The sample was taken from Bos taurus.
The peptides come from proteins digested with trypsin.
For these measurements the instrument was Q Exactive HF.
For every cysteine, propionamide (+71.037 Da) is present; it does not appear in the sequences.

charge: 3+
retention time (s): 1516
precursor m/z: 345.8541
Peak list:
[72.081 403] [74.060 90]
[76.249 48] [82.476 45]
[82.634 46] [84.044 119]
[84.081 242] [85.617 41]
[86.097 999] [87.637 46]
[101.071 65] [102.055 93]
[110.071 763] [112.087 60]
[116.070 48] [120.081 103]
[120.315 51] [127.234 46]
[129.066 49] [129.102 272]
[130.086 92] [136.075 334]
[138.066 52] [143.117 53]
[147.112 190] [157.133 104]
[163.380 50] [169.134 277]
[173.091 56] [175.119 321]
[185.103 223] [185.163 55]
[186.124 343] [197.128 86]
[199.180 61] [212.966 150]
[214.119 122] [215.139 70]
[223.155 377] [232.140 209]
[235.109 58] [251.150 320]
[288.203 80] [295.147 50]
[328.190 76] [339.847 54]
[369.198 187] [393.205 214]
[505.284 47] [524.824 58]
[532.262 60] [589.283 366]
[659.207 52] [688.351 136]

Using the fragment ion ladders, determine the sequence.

From precursor m/z 345.8541 and charge 3+, the neutral mass comes to 1034.540 Da.

y ladder, starting at 19.018 for water plus a proton, read from the C-terminus:
y1 175.119: +156.101 = R
y2 232.140: +57.021 = G
y3 369.198: +137.058 = H
y4 532.262: +163.064 = Y
y5 589.283: +57.021 = G
y6 688.351: +99.068 = V
The gap from the last y ion to the whole peptide (MH+) is 347.20, which corresponds to a stretch of undetermined residues

These steps get as far as [gap 347.20]VGYHGR, leaving the gaps open.

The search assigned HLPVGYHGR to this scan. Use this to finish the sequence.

347.20 = HLP (calculated 347.196)
The peptide's calculated mass is 1034.541 Da.

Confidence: confident
What each peak is:
- 175.12: y1 +R
- 232.14: y2 +G
- 369.20: y3 +H
- 185.10: y3^2
- 532.26: y4 +Y
- 589.28: y5 +G
- 295.15: y5^2
- 688.35: y6 +V
- 393.21: y7^2 +P
- 251.15: b2 +HL
- 223.16: a2
- 339.85: p-18^3
- 169.13: int PV-28
- 197.13: int PV
- 72.08: immonium V
- 86.10: immonium L/I
- 110.07: immonium H
- 112.09: immonium R-17
- 136.08: immonium Y